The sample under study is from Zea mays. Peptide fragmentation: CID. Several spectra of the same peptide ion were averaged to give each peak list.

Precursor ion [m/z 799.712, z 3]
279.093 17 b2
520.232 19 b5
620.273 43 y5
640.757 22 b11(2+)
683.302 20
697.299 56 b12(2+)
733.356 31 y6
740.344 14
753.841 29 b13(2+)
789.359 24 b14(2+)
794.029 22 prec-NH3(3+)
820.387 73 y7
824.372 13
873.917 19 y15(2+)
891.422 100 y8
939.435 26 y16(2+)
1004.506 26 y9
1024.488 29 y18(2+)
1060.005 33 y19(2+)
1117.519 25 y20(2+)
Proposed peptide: YN[Deamidated]AGLMFTHEDLIASLNMNNK
Confidence: 0.99
Runners-up: none in contention
Molecular formula: C104H161N27O34S2 | Explained intensity: 93% | Backbone bonds with an ion: 11 of 20 | Residues whose order the peaks leave open: G4-L5, F7-D11, N17-K21